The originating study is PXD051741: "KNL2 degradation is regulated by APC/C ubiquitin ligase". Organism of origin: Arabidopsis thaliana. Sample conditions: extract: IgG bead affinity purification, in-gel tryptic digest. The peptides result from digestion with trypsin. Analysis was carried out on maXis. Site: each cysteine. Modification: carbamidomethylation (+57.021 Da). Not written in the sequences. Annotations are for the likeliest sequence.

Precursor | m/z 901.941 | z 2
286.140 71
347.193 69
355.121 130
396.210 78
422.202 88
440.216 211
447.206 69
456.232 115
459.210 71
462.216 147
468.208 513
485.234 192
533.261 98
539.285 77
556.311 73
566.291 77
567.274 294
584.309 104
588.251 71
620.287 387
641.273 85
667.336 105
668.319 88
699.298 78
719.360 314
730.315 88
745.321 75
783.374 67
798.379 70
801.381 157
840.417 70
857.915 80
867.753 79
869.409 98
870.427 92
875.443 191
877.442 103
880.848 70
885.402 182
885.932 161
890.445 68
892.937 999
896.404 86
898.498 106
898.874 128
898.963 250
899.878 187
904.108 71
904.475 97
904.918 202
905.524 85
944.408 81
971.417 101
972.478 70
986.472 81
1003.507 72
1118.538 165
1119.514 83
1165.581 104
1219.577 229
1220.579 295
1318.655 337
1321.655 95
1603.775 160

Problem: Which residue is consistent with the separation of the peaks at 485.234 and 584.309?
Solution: The spacing comes out at 99.075. That corresponds to valine (V), residue mass 99.068.

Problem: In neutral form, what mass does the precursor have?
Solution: (m/z − 1.00728) × 2 = 1801.867 Da.

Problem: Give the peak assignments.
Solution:
y3 347.193
y4 462.216
y5 533.261
y6 620.287
y7 719.360
y9 875.443
y10 1003.507
y11 1118.538
y12 1219.577
y13 1318.655
y16 1603.775
b5 485.234
b6 584.309
y10-NH3 986.472
b4-NH3 355.121
b5-NH3 468.208
b6-H2O 566.291
b6-NH3 567.274
b7-H2O 667.336
b7-NH3 668.319
b12-H2O 1165.581
a6 556.311
parent-H2O++ 892.937
internal N[Deamidated]GI 286.140
y12 iso1 1220.579

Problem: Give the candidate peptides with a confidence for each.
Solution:
1. QAN[Deamidated]GIVTDQGVVSADAEK (95%)

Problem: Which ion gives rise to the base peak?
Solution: The ion parent-H2O++ accounts for m/z 892.937: the whole peptide after loss of water.

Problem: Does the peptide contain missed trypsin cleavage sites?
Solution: None were missed.

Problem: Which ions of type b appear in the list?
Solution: b5 and b6.